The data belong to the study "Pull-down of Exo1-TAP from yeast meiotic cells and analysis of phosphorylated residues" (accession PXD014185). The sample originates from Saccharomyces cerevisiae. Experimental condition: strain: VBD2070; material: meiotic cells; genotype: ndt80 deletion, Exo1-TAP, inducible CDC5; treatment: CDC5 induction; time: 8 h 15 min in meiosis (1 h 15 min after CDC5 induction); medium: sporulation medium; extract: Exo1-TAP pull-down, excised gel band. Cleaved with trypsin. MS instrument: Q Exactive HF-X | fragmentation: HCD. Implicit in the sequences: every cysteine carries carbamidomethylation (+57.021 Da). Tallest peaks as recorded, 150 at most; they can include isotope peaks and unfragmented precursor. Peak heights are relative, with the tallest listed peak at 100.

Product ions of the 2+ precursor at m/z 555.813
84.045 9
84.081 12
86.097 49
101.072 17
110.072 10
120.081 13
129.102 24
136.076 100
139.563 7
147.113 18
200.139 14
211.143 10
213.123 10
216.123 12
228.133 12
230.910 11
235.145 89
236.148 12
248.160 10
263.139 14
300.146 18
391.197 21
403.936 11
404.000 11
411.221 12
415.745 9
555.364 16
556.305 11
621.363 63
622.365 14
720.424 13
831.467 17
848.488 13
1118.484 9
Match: YVQVPLYTK (firm)
Molecular formula: C54H83N11O14 | Calculated monoisotopic mass: 1109.6121 Da | Share of listed intensity explained: 80% | Bonds covered: 6 of 8 | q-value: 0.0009 | Source protein: Importin subunit beta-5 (KAP114, P53067) | Protein's organism: Saccharomyces cerevisiae | Order not fixed by the main ion series: Y1-V2, P5-L6
Marked peaks: 136.076: imm(Y), 235.145: a2, 621.363: y5, 86.097: imm(L/I), 129.102: y1-H2O, 391.197: b3, 147.113: y1, 831.467: y7-NH3, 101.072: imm(Q), 622.365: y5 13C, 263.139: b2, 200.139: internal VQ-CO, 720.424: y6, 848.488: y7, 84.081: imm(K-NH3), 411.221: y3, 228.133: internal VQ, 236.148: a2 13C, 211.143: internal PL, 248.160: y2, 415.745: y7-H2O++, 84.045: imm(Q-NH3)